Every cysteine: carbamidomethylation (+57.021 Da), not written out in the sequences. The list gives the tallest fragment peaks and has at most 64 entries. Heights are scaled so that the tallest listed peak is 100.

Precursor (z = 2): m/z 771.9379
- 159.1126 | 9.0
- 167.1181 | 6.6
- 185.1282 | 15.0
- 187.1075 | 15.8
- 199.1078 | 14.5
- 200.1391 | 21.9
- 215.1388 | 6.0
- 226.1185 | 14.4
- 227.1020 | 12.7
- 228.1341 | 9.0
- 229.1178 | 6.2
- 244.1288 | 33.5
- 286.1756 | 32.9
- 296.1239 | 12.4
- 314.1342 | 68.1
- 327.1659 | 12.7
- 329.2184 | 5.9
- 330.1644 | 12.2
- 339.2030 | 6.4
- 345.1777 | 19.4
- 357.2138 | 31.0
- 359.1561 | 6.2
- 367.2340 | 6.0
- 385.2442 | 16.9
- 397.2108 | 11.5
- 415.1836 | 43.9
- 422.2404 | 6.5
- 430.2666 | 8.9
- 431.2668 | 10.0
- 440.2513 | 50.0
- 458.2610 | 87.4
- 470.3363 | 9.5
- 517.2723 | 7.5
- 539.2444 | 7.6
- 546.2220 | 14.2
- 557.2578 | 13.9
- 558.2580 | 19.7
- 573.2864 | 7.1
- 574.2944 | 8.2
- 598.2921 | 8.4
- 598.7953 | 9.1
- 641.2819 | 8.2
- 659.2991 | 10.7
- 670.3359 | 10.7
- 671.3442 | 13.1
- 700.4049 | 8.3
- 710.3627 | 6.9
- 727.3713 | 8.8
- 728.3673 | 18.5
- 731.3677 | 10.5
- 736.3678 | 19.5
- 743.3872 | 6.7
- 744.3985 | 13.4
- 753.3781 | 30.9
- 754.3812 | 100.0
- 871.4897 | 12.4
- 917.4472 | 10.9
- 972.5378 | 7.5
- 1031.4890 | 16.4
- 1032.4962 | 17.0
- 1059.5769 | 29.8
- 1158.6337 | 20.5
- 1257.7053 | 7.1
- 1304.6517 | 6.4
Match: SVVVVSTADQSPILK (confident)
Modified residues: none; Molecular formula: C68H119N17O23; Calculated mass: 1541.8665 Da; Precursor error: -3.4 ppm; Share of listed intensity explained: 15%; Backbone bonds with an ion: 7 of 14; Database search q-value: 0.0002; Protein match: Flagellum-specific ATP synthase (fliI, O67531); Protein positions: 219-233; Species: Aquifex aeolicus
Peaks accounted for: 286.1756: b3, 1059.5769: y10, 1158.6337: y11, 385.2442: b4, 187.1075: b2, 871.4897: y8, 470.3363: y4, 159.1126: a2, 972.5378: y9, 1257.7053: y12, 367.2340: b4-H2O

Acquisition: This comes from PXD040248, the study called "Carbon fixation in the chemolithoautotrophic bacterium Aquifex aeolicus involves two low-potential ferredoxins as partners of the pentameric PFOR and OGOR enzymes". Organism(s): Aquifex aeolicus. The sample: strain: VF5; material: cells; medium: SME mineral medium with thiosulfate under H2/CO2; time: late exponential phase; extract: total protein extract (5% SDS), S-Trap digestion. enzyme=trypsin. Data were collected with HCD fragmentation on Q Exactive.